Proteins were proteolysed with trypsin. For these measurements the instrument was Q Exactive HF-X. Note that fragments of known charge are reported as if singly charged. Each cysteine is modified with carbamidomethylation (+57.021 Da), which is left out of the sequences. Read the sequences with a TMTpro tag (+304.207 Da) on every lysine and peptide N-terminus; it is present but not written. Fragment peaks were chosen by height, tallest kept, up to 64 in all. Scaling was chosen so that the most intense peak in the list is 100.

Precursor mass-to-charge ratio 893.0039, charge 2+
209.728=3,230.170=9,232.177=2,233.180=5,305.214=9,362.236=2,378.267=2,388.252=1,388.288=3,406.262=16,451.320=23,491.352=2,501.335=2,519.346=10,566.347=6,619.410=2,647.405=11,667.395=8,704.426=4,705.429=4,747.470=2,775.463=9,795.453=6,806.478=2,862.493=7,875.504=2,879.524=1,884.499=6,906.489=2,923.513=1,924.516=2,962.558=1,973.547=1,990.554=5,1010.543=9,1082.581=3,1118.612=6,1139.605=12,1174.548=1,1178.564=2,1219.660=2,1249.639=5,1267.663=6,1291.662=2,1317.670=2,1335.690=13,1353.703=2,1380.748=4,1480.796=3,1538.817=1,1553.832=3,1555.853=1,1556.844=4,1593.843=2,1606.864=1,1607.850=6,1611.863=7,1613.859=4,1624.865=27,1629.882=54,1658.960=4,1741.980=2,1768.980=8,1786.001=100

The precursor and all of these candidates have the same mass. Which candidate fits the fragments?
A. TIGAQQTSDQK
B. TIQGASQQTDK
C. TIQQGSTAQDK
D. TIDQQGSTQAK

Pick B, TIQGASQQTDK. b and y ions that find a matching peak: 6 for A, 15 for B, 8 for C and 3 for D.

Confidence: 99%
Peaks accounted for: 305.21 tag ion; 378.27 a1+; 406.26 b1+; 451.32 y1+; 491.35 a2+; 501.34 b2-H2O+; 519.35 b2+; 566.35 y2+; 619.41 a3+; 647.41 b3+; 667.40 y3+; 704.43 b4+; 747.47 a5+; 775.46 b5+; 795.45 y4+; 862.49 b6+; 906.49 y5-NH3+; 923.51 y5+; 924.52 y5+ isotope; 962.56 a7+; 990.55 b7+; 1010.54 y6+; 1118.61 b8+; 1219.66 b9+; 1249.64 y9-NH3+; 1317.67 b10-NH3+